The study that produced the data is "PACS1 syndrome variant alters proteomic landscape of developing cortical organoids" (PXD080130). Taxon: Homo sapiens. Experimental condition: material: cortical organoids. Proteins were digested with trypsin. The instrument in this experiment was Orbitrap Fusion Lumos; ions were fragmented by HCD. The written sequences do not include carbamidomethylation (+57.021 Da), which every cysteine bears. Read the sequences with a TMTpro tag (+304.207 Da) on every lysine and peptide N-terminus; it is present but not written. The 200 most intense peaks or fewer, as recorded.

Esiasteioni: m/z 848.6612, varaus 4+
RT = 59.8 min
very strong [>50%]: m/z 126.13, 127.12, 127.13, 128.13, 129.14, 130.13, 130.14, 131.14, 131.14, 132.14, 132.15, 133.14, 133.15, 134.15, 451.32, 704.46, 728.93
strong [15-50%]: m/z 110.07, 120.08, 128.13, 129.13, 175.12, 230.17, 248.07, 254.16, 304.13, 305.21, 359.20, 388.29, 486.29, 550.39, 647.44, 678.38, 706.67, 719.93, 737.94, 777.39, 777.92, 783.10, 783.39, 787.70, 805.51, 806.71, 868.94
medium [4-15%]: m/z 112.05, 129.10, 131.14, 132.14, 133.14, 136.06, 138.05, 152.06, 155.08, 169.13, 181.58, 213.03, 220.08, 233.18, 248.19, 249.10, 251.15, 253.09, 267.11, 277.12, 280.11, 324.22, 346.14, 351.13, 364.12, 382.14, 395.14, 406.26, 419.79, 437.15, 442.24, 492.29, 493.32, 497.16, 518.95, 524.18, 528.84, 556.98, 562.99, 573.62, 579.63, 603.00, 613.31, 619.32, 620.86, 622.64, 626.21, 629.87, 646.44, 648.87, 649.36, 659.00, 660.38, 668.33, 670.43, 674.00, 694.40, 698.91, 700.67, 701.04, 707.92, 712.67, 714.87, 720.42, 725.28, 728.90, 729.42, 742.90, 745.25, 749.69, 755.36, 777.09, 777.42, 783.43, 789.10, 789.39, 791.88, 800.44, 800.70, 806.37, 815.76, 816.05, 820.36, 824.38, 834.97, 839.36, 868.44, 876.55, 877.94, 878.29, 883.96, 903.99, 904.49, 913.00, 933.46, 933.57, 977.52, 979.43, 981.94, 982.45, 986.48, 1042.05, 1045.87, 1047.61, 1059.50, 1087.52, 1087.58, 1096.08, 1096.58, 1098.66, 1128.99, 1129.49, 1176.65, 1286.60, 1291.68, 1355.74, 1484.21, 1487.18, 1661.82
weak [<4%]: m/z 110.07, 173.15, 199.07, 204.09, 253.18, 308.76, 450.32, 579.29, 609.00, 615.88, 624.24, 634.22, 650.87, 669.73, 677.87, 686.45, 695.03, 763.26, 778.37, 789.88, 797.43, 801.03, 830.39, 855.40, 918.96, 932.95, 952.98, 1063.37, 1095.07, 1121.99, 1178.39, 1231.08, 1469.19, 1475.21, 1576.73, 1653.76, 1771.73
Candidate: TKFAS[Phospho]DDEHDEHDENGATGPVK
Certainty: 99%
Theoretical neutral mass: 3390.6187 Da
Matched intensity: 59%
Bonds covered: 16 of 21
Protein: Lupus La protein (SSB, P05455)
Position in protein: 362-383
Taxon: Homo sapiens
Order not fixed by the main ion series: S5-E8, H9-E11
Fragment ions:
m/z 133.15: tag reporter
m/z 132.15: tag reporter
m/z 132.14: tag reporter
m/z 127.13: tag reporter
m/z 130.13: tag reporter
m/z 129.14: tag reporter
m/z 134.15: tag reporter
m/z 131.14: tag reporter
m/z 131.14: tag reporter
m/z 128.13: tag reporter
m/z 130.14: tag reporter
m/z 451.32: y1
m/z 127.12: tag reporter
m/z 133.14: tag reporter
m/z 704.46: y4
m/z 126.13: tag reporter
m/z 129.13: tag reporter
m/z 128.13: tag reporter
m/z 647.44: y3
m/z 868.94: b10-H3PO4^2+
m/z 805.51: y5
m/z 305.21: intact tag
m/z 678.38: b7-H3PO4^2+
m/z 120.08: imm(F)
m/z 550.39: y2
m/z 110.07: imm(H)
m/z 382.14: int. DEH
m/z 933.46: b11-H3PO4^2+
m/z 324.22: y3^2+
m/z 742.90: b8-H3PO4^2+
m/z 364.12: int. DEH-H2O
m/z 933.57: y7
m/z 1059.50: b13-H3PO4^2+
m/z 528.84: b4^2+
m/z 406.26: b1
m/z 876.55: y6
m/z 493.32: b3^2+
m/z 419.79: b2^2+
m/z 982.45: b11^2+
m/z 497.16: int. DDEH
m/z 1047.61: y8
m/z 620.86: b6-H3PO4^2+
m/z 1291.68: y10
m/z 1176.65: y9
m/z 132.14: tag reporter
m/z 714.87: y11^2+
m/z 131.14: tag reporter
m/z 839.36: b16^3+
m/z 820.36: b15^3+
m/z 791.88: b8^2+
m/z 133.14: tag reporter
m/z 1355.74: b7-H3PO4
m/z 686.45: y4-H2O